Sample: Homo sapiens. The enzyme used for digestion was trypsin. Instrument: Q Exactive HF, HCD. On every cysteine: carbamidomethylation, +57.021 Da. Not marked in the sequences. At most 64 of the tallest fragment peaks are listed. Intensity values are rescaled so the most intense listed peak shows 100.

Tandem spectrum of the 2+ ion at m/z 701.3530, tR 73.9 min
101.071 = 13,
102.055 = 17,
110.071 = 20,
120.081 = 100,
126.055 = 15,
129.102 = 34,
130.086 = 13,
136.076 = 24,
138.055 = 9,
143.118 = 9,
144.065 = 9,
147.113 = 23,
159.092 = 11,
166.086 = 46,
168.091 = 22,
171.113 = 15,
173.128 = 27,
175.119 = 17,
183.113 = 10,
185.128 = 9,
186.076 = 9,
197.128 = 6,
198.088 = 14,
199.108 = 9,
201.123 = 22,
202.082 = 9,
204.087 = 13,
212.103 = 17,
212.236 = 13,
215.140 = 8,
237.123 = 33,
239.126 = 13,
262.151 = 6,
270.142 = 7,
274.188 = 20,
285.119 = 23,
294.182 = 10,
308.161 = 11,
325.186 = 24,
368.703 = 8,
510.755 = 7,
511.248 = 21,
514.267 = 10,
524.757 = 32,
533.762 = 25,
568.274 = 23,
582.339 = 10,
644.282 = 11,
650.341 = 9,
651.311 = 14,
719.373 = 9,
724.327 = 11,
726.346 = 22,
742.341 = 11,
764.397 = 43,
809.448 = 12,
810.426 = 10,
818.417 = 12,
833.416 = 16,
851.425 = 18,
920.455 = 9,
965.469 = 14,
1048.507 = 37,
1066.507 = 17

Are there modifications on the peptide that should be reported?
No, there is none to report.

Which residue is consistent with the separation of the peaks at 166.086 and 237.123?
The match is alanine (A): gap 71.037, residue mass 71.037.

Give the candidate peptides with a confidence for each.
NPLGEGPVSNTVAF (firm, 98%)

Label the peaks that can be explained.
102.055 -> Imm-E, 120.081 -> Imm-F, 166.086 -> y1, 212.103 -> b2, 237.123 -> y2, 308.161 -> b3-17, 325.186 -> b3, 511.248 -> b5, 568.274 -> b6, 719.373 -> y7-18, 764.397 -> b8, 833.416 -> b9-18, 851.425 -> b9, 965.469 -> b10, 1048.507 -> b11-18, 1066.507 -> b11

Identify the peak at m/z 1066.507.
The peak at m/z 1066.507 is assigned to b11, which represents the first 11 residues (NPLGEGPVSNT), charge 1+.

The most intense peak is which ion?
m/z: 120.081 | Ion: Imm-F | Description: the immonium ion of phenylalanine